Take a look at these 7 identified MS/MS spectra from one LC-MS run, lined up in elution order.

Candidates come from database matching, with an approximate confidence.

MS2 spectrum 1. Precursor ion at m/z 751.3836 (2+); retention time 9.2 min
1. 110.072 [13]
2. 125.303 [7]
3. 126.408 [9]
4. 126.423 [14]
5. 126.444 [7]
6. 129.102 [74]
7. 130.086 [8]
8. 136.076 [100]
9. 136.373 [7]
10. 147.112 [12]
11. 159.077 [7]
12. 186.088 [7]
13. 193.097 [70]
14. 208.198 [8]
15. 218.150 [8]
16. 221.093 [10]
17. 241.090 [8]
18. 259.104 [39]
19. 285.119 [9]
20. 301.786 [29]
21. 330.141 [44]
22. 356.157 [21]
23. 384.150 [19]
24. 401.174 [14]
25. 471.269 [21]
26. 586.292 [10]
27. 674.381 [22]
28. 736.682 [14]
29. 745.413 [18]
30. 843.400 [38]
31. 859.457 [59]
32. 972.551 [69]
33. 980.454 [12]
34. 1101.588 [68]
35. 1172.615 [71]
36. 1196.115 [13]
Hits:
* SGNAAELNAAEQKAK | 99%
Precursor error: -0.4 ppm
Matched intensity: 56%
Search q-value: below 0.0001
Order not shown by the fragments: S1-N3, A10-K13
Fragment assignments: y1-H2O at 129.102, y1-NH3 at 130.086, y1 at 147.112, int NA at 186.088, y2 at 218.150, b3-H2O at 241.090, b3 at 259.104, b4 at 330.141, b5-NH3 at 384.150, b5 at 401.174, y6 at 674.381, y7 at 745.413, y8 at 859.457, y9 at 972.551, y10 at 1101.588, y11 at 1172.615

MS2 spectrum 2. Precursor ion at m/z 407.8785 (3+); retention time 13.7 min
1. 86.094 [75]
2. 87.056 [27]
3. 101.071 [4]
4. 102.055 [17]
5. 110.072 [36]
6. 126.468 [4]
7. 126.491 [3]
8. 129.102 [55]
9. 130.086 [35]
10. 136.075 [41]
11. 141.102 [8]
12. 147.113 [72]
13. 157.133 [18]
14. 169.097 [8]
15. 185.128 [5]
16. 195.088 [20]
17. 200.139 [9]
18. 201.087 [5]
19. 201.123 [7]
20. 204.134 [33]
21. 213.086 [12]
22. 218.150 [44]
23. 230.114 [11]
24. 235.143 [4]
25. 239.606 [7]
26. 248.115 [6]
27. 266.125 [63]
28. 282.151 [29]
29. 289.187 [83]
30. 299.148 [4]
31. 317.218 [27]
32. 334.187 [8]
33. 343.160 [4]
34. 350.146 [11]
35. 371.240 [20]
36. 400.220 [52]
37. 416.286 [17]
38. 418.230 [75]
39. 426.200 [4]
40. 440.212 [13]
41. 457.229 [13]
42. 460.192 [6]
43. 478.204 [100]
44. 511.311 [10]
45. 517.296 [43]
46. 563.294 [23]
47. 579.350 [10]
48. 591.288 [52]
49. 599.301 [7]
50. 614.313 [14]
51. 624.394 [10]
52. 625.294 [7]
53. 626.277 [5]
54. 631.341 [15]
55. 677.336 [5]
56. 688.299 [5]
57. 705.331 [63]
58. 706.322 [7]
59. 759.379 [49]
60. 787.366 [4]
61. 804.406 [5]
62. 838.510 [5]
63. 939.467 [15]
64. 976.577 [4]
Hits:
* AGHPDINVEAAK | 99%
Precursor error: -1.0 ppm
Matched intensity: 74%
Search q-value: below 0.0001
Order not shown by the fragments: A1-H3, P4-D5
Fragment assignments: imm. L/I at 86.094, imm. N at 87.056, a2 at 101.071, imm. E at 102.055, imm. H at 110.072, y1-H2O at 129.102, y1-NH3 at 130.086, y1 at 147.113, int GH at 195.088, y2-H2O at 200.139, int EA at 201.087, y2-NH3 at 201.123, int PD at 213.086, y2 at 218.150, b5^2 at 239.606, b3-H2O at 248.115, b3 at 266.125, y3 at 289.187, int DIN at 343.160, int HPD at 350.146, y4-H2O at 400.220, y4 at 418.230, int PDIN at 440.212, b5-H2O at 460.192, b5 at 478.204, y5 at 517.296, a6 at 563.294, b6 at 591.288, y6-NH3 at 614.313, y6 at 631.341, a7 at 677.336, b7-NH3 at 688.299, b7 at 705.331, b8-NH3 at 787.366, b8 at 804.406

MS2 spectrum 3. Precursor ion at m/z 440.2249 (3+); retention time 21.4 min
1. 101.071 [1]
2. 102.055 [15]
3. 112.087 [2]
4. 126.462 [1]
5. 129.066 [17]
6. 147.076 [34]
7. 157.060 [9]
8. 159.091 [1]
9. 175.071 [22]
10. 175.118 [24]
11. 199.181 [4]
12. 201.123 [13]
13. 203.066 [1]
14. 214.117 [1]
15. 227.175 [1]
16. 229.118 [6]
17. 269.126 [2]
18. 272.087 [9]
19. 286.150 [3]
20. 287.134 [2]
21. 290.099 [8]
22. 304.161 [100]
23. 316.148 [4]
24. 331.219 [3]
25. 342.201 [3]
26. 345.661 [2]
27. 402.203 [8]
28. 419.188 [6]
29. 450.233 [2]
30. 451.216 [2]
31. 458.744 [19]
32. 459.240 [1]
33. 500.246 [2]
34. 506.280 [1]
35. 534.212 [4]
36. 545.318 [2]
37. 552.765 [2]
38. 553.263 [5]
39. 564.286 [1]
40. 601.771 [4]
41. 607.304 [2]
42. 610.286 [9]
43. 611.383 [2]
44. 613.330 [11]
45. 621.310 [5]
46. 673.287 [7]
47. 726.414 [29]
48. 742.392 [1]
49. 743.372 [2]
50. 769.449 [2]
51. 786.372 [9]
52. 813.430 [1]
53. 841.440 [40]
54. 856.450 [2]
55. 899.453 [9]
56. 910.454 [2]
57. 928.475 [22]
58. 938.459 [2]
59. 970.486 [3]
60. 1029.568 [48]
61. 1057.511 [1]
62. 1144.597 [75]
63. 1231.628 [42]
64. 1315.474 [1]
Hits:
* SSDILIRDDER | 99%
Precursor error: +0.3 ppm
Matched intensity: 73%
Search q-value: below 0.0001
Order not shown by the fragments: none
Fragment assignments: imm. E at 102.055, imm. R-NH3 at 112.087, a2 at 147.076, b2-H2O at 157.060, b2 at 175.071, y1 at 175.118, int IL-CO at 199.181, int DI-CO at 201.123, int SD at 203.066, int IL at 227.175, int DI at 229.118, b3-H2O at 272.087, y2-H2O at 286.150, y2-NH3 at 287.134, b3 at 290.099, y2 at 304.161, int SDI at 316.148, int DIL at 342.201, y5^2 at 345.661, y6^2 at 402.203, y3 at 419.188, y7-NH3^2 at 450.233, y7^2 at 458.744, int IRDD at 500.246, y8-H2O^2 at 506.280, y4 at 534.212, y9-NH3^2 at 564.286, y5-NH3 at 673.287, y6-NH3 at 786.372, y7-NH3 at 899.453, y8 at 1029.568, y9 at 1144.597, y10 at 1231.628

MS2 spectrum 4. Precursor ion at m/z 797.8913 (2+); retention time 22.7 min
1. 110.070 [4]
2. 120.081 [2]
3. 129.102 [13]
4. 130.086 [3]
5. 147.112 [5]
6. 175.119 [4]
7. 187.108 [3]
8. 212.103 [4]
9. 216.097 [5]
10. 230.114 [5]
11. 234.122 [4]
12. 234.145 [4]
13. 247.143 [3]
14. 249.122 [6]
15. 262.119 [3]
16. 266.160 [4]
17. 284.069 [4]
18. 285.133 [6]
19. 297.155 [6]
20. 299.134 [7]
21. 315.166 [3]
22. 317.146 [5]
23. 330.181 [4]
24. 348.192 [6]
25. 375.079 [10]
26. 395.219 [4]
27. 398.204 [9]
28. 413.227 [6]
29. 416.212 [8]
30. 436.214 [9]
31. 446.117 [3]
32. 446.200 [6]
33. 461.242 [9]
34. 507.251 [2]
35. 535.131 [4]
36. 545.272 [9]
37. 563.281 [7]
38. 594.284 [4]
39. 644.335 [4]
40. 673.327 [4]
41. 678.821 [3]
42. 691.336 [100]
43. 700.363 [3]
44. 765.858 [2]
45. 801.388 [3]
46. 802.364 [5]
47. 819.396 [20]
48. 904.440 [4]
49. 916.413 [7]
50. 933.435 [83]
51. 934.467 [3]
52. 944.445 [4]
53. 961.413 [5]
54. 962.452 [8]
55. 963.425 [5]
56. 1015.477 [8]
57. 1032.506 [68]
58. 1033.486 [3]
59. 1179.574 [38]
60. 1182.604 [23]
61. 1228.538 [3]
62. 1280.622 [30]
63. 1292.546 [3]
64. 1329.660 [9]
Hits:
* VSQTFVNQPSASSSR | 99%
Precursor error: -4.2 ppm
Matched intensity: 74%
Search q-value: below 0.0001
Order not shown by the fragments: V1-S2
Fragment assignments: imm. F at 120.081, y1 at 175.119, b2 at 187.108, int QT-H2O at 212.103, int SQ at 216.097, int QT at 230.114, int FV at 247.143, int TF at 249.122, b3-H2O at 297.155, int SQT-H2O at 299.134, b3 at 315.166, int SQT at 317.146, int TFV-H2O at 330.181, int TFV at 348.192, b4-H2O at 398.204, b4 at 416.212, y4 at 436.214, y5 at 507.251, b5-H2O at 545.272, b5 at 563.281, y6 at 594.284, b6-H2O at 644.335, y7-H2O at 673.327, y7 at 691.336, y8-H2O at 801.388, y8-NH3 at 802.364, y8 at 819.396, y9-NH3 at 916.413, y9 at 933.435, y10-NH3 at 1015.477, y10 at 1032.506, y11 at 1179.574, y12 at 1280.622

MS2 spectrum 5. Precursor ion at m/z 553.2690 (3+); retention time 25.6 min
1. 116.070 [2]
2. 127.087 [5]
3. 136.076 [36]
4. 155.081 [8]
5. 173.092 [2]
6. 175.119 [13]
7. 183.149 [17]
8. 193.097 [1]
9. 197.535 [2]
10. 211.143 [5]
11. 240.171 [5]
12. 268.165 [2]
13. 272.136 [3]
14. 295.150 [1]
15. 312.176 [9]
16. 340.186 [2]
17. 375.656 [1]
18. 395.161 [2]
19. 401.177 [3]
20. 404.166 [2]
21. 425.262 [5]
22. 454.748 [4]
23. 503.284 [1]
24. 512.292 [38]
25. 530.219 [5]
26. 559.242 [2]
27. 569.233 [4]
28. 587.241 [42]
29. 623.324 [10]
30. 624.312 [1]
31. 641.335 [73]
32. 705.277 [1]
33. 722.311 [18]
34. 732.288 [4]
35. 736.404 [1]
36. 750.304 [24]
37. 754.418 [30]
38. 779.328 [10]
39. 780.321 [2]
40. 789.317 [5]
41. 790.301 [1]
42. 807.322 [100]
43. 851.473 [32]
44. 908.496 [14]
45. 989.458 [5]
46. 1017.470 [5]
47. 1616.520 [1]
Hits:
* RDEEGYGPIESLHR | 99%
Precursor error: -0.3 ppm
Matched intensity: 96%
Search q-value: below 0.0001
Order not shown by the fragments: R1-D2
Fragment assignments: int GP-CO at 127.087, imm. Y at 136.076, int GP at 155.081, y1 at 175.119, int PI-CO at 183.149, int PI at 211.143, int GPI at 268.165, b2 at 272.136, y2-NH3 at 295.150, y2 at 312.176, int PIE at 340.186, b6^2 at 375.656, b7-H2O^2 at 395.161, b3 at 401.177, b7^2 at 404.166, y3 at 425.262, y8^2 at 454.748, y4 at 512.292, b4 at 530.219, a5 at 559.242, b5-H2O at 569.233, b5 at 587.241, y5-H2O at 623.324, y5-NH3 at 624.312, y5 at 641.335, a6 at 722.311, b6-H2O at 732.288, y6-H2O at 736.404, b6 at 750.304, y6 at 754.418, a7 at 779.328, b7-H2O at 789.317, b7-NH3 at 790.301, b7 at 807.322, y7 at 851.473, y8 at 908.496, b9 at 1017.470

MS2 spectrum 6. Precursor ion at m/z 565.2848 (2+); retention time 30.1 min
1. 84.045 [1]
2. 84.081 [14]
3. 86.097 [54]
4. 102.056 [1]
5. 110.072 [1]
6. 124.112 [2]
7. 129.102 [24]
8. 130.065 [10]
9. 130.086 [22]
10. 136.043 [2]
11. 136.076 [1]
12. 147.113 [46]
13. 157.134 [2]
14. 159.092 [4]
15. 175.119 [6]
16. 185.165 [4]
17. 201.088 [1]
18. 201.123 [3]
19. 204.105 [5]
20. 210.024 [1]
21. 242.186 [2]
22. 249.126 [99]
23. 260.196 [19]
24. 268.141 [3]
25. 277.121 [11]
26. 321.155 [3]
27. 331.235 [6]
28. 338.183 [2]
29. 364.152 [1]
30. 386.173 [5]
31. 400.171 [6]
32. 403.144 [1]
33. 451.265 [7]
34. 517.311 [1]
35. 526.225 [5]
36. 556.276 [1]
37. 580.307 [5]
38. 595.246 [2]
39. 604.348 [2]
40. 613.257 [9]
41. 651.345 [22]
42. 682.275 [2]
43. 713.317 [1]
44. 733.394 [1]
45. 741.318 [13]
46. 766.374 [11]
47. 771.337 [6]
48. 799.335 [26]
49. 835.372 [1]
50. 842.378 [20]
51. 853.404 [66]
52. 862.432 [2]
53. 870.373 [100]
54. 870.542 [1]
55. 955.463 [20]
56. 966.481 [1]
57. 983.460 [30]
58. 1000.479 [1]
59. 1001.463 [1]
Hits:
* [Gln->pyro-Glu]-QREESWAIK | 99%
Precursor error: -1.2 ppm
Matched intensity: 59%
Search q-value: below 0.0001
Order not shown by the fragments: Q1-R2
Fragment assignments: a1 at 84.045, imm. K-NH3 at 84.081, imm. L/I at 86.097, imm. E at 102.056, y1-H2O at 129.102, y1-NH3 at 130.086, y1 at 147.113, imm. W at 159.092, y2-H2O at 242.186, y2 at 260.196, b2 at 268.141, y3 at 331.235, b6^2 at 400.171, y4 at 517.311, b4 at 526.225, precursor-H2O^2 at 556.276, b5-H2O at 595.246, y5 at 604.348, b5 at 613.257, y6 at 733.394, a6 at 771.337, b6 at 799.335, a7 at 842.378, y7 at 862.432, b7 at 870.373, a8 at 955.463, b8 at 983.460

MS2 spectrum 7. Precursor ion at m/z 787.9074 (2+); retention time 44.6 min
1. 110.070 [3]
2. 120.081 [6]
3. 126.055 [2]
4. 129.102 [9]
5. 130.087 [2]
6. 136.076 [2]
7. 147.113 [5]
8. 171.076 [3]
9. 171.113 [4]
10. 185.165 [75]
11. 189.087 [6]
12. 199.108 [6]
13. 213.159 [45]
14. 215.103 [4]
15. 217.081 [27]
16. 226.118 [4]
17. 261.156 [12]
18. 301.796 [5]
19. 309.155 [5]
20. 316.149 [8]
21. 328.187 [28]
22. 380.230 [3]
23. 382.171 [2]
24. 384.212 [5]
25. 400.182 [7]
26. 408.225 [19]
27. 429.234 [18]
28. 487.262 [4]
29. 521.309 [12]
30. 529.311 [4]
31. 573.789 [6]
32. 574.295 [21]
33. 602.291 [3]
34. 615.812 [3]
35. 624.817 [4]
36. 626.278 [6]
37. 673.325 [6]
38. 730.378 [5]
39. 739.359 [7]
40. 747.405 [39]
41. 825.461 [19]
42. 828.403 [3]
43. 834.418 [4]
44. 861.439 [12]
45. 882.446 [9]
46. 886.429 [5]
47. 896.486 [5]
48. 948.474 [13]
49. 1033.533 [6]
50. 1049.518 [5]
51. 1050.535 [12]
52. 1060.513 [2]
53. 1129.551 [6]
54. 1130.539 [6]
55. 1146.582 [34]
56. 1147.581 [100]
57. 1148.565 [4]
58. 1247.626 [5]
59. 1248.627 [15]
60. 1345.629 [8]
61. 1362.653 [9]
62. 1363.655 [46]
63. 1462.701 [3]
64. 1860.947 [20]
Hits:
* IVDTPTSNPELFNK | 99%
Precursor error: +0.9 ppm
Matched intensity: 58%
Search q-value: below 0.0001
Order not shown by the fragments: I1-V2, P9-E10
Fragment assignments: imm. F at 120.081, y1-H2O at 129.102, y1-NH3 at 130.087, y1 at 147.113, int TS-H2O at 171.076, int TP-CO at 171.113, a2 at 185.165, int TS at 189.087, int TP at 199.108, b2 at 213.159, int VD at 215.103, int DT at 217.081, y2 at 261.156, int VDT at 316.149, b3 at 328.187, int PTSN at 400.182, y3 at 408.225, b4 at 429.234, y4 at 521.309, y10^2 at 573.789, y11-NH3^2 at 615.812, int PTSNPE at 626.278, y12-NH3^2 at 673.325, y6-NH3 at 730.378, y6 at 747.405, b8 at 828.403, y7 at 861.439, y8 at 948.474, y9 at 1049.518, y10-NH3 at 1129.551, y10 at 1146.582, y11 at 1247.626, y12-NH3 at 1345.629, y12 at 1362.653

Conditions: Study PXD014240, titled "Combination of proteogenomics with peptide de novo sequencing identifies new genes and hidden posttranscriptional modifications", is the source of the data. The origin of the sample is Sordaria macrospora. Sample details: strain: R19027 (wild type); genotype: wild type; genome: PRJNA391581; material: mycelium; time: 7 days; medium: BMM liquid medium; method: trypsin digestion, pH 8. The protein sample was treated with trypsin for digestion.